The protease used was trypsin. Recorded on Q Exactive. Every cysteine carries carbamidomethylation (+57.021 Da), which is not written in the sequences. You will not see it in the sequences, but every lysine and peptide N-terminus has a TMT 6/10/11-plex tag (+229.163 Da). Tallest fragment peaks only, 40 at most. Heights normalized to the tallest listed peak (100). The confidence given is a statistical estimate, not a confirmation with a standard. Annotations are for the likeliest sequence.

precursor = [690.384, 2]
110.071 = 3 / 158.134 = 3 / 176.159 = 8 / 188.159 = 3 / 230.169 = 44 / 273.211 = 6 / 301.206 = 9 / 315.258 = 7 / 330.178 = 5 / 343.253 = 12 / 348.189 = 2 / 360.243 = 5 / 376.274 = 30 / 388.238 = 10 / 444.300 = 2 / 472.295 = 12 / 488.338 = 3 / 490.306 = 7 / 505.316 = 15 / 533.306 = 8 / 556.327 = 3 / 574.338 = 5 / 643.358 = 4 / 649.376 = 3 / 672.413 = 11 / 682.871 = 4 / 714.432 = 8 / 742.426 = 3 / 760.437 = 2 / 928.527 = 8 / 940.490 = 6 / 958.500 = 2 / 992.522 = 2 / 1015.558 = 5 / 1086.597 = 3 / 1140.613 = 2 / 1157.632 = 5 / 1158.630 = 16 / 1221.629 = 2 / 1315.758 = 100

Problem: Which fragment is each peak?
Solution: 230.169 is whole tag | 273.211 is a(1) | 301.206 is b(1) | 360.243 is a(2) | 376.274 is y(1) | 388.238 is b(2) | 556.327 is b(4) | 574.338 is y(3)-CH4SO | 643.358 is b(5) | 714.432 is a(6) | 742.426 is b(6) | 760.437 is y(5)-CH4SO | 928.527 is y(7)-CH4SO | 940.490 is b(8)-CH4SO | 992.522 is y(7) | 1015.558 is y(8)-CH4SO

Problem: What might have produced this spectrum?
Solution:
1. ASPASVM[Oxidation]DK (prob. 0.99)

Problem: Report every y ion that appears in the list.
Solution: y1 and y7.

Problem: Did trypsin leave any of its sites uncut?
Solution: Zero.

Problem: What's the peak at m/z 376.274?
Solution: m/z 376.274 is y(1): the last residue (K), charge 1+.